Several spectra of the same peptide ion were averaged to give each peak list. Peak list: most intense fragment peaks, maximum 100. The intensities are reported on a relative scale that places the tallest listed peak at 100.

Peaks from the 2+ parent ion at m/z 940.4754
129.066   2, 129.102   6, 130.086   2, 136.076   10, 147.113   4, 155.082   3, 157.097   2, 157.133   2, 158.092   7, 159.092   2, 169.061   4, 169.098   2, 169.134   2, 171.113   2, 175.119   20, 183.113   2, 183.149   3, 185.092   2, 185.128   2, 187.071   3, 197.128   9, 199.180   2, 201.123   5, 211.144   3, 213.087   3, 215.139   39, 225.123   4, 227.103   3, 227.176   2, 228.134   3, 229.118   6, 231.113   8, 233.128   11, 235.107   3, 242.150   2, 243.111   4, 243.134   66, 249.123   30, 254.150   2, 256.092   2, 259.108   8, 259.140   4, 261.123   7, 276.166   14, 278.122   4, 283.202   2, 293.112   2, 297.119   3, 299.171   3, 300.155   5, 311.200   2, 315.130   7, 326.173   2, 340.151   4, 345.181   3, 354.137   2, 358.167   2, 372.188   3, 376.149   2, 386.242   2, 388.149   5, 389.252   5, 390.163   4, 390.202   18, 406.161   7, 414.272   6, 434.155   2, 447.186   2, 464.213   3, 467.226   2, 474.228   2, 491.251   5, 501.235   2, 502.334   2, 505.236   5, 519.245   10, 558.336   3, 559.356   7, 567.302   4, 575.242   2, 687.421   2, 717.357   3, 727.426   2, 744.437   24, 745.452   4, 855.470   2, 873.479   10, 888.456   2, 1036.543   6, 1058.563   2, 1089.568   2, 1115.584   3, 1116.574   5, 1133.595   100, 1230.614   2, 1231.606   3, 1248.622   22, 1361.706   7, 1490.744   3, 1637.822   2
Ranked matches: {"LEFEIDPYEGQGLLTR": "99%"}
Modified residues: none; Formula: C85H130N20O28; Monoisotopic mass: 1878.9363 Da; Explained intensity: 77%
Explained peaks: 136.08 [Y immonium] | 158.09 [y1-NH3] | 169.06 [int EG-H2O] | 171.11 [int GL] | 175.12 [y1] | 185.09 [int DP-CO] | 187.07 [int EG] | 199.18 [int LL-CO] | 201.12 [int ID-CO] | 213.09 [int DP] | 215.14 [a2] | 225.12 [b2-H2O] | 227.18 [int LL] | 229.12 [int ID] | 233.13 [int PY-CO] | 243.11 [int GQG] | 243.13 [b2] | 259.14 [y2-NH3] | 261.12 [int PY] | 276.17 [y2] | 293.11 [int YE] | 297.12 [int EGQ-H2O] | 299.17 [int QGL] | 315.13 [int EGQ] | 326.17 [int IDP] | 340.15 [int EID-H2O] | 358.17 [int EID] | 372.19 [b3-H2O] | 376.15 [int DPY] | 388.15 [int EFE-H2O] | 389.25 [y3] | 390.16 [int PYE] | 390.20 [b3] | 406.16 [int EFE] | 447.19 [int PYEG] | 491.25 [a4] | 501.24 [b4-H2O] | 502.33 [y4] | 505.24 [int FEID] | 519.25 [b4] | 559.36 [y5] | 567.30 [y10 2+] | 575.24 [int PYEGQ] | 687.42 [y6] | 744.44 [y7] | 745.45 [y7 isotope] | 855.47 [y8-H2O] | 873.48 [y8] | 1036.54 [y9] | 1115.58 [y10-H2O] | 1116.57 [y10-NH3] | 1133.60 [y10] | 1230.61 [y11-H2O] | 1231.61 [y11-NH3] | 1248.62 [y11] | 1361.71 [y12] | 1490.74 [y13] | 1637.82 [y14]

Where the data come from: Sample: Escherichia coli. Fragmentation was done with HCD.